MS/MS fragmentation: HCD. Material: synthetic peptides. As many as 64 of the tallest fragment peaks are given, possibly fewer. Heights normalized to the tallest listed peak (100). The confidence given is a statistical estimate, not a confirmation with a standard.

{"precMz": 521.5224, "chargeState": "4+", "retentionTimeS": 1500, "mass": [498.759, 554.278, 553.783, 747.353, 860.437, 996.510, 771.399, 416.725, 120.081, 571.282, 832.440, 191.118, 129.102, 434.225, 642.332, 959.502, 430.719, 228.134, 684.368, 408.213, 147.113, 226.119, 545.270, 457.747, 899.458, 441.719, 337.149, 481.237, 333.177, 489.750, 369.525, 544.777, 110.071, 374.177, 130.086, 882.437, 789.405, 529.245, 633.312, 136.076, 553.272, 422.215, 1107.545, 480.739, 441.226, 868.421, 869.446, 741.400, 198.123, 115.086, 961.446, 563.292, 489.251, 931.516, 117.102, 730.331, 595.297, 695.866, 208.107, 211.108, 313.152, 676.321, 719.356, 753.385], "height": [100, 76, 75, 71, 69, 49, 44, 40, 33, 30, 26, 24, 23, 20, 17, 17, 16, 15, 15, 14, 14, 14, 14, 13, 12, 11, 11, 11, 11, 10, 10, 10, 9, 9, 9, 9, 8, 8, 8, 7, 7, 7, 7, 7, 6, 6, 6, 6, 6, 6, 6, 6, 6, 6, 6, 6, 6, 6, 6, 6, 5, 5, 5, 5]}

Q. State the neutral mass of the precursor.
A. 2082.060 Da, found by subtracting 1.00728 from the m/z and multiplying the difference by 4.

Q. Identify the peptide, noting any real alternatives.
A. AFNRGSNLVQPQSIHTGEK
ID confidence: 99%
Lower-ranked matches: n/a

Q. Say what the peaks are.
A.
m/z 110.071: imm. H
m/z 120.081: imm. F
m/z 129.102: y1-H2O
m/z 130.086: y1-NH3
m/z 147.113: y1
m/z 191.118: a2
m/z 198.123: int. QP-CO
m/z 226.119: int. QP
m/z 228.134: int. NL
m/z 313.152: int. PQS
m/z 333.177: y3
m/z 374.177: b7^2
m/z 430.719: b8^2
m/z 434.225: y4
m/z 441.226: y8-H2O^2
m/z 441.719: y8-NH3^2
m/z 489.251: b4
m/z 489.750: y9-H2O^2
m/z 498.759: y9^2
m/z 553.272: y5-H2O
m/z 553.783: y10-H2O^2
m/z 554.278: y10-NH3^2
m/z 563.292: int. PQSIH
m/z 571.282: y5
m/z 633.312: b6
m/z 684.368: y6
m/z 719.356: a7
m/z 730.331: b7-NH3
m/z 747.353: b7
m/z 753.385: y7-H2O
m/z 771.399: y7
m/z 789.405: y15-NH3^2
m/z 832.440: a8
m/z 860.437: b8
m/z 882.437: y8-NH3
m/z 899.458: y8
m/z 931.516: a9
m/z 959.502: b9
m/z 996.510: y9
m/z 1107.545: y10-NH3

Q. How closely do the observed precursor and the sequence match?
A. The theoretical value, m/z 521.5224, yields a relative error of -0.1 ppm.

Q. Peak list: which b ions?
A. b4, b6, b7, b8 and b9.

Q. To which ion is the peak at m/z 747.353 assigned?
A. What appears at m/z 747.353 is b7, namely the first 7 residues (AFNRGSN), charge 1+.

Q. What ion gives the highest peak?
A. The ion y9^2 gives the peak at m/z 498.759; it corresponds to the last 9 residues (PQSIHTGEK), charge 2+.